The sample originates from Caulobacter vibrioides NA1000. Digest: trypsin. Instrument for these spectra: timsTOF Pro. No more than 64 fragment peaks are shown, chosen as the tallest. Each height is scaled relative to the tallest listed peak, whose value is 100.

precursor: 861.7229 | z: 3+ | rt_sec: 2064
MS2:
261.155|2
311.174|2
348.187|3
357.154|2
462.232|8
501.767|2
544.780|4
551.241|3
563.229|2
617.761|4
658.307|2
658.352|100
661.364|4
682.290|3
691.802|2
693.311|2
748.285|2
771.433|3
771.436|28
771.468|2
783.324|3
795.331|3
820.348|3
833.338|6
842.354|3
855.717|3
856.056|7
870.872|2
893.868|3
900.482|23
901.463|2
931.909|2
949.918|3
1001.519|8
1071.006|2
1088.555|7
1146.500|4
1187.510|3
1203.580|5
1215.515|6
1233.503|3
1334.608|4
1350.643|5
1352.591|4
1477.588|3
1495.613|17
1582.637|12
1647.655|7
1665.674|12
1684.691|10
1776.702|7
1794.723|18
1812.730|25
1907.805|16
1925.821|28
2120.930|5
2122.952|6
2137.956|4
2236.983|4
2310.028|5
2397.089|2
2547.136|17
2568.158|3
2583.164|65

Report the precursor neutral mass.
2582.147 Da, i.e. (m/z − 1.00728) × 3.

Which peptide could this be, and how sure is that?
WSTAPHDTSYSFDSTELPVNSNK
Match confidence: 0.99
Alternatives: none close

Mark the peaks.
261.16 is y_2, 348.19 is y_3, 357.15 is b_3-H2O, 462.23 is y_4, 544.78 is y_10^2, 658.35 is y_6, 771.44 is y_7, 795.33 is b_7, 833.34 is b_15-H2O^2, 842.35 is b_15^2, 855.72 is parent-H2O^3, 856.06 is parent-NH3^3, 900.48 is y_8, 1001.52 is y_9, 1088.56 is y_10, 1146.50 is b_10, 1203.58 is y_11, 1215.52 is b_11-H2O, 1233.50 is b_11, 1350.64 is y_12, 1477.59 is b_13-H2O, 1495.61 is b_13, 1582.64 is b_14, 1665.67 is b_15-H2O, 1794.72 is b_16-H2O, 1812.73 is b_16, 1907.81 is b_17-H2O, 1925.82 is b_17, 2120.93 is y_19-NH3, 2137.96 is y_19, 2310.03 is y_21, 2397.09 is y_22, 2583.16 is parent

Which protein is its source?
Glutamine synthetase (glnA, A0A0H3C9D7), residues 142 to 164.

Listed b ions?
b7, b10, b11, b13, b14, b15, b16 and b17.